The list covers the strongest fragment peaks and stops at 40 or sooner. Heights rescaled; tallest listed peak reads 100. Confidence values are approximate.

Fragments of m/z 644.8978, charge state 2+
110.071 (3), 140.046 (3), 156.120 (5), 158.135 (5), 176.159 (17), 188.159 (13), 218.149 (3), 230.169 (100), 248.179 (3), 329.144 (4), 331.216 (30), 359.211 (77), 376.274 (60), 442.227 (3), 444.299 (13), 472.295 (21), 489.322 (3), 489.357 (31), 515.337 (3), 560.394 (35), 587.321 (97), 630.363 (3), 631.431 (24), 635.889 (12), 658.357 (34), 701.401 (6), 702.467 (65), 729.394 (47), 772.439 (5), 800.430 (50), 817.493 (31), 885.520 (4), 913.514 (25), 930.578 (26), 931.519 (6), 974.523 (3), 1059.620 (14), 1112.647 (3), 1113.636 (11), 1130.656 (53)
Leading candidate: (tmt)-EIDAAALK(tmt) (almost certain)
Formula: C52[13C]8H103N11[15N]2O17 | Theoretical neutral mass: 1287.7804 Da | Precursor mass error: +0.5 ppm | Protein: Collagen alpha-3(VI) chain (NEMVEDRAFT_v1g213152, A7SJB7) | Residues: 261-268 | Taxon: Nematostella vectensis | Measured neutral mass: 1287.781 Da
Fragment annotation:
- y1, 376.274
- y2, 489.357
- y3, 560.394
- y4, 631.431
- y5, 702.467
- y6, 817.493
- y7, 930.578
- b1, 359.211
- b2, 472.295
- b3, 587.321
- b4, 658.357
- b5, 729.394
- b6, 800.430
- b7, 913.514
- a1, 331.216
- a2, 444.299
- a4, 630.363
- a5, 701.401
- a6, 772.439
- a7, 885.520
- p-H2O 2+, 635.889
- int DAAA, 329.144
- intact tag, 230.169

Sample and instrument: Taxon: Nematostella vectensis. Experimental condition: material: decellularized mesoglea (extracellular matrix). Proteins were digested with trypsin. The measurements were made on Q Exactive.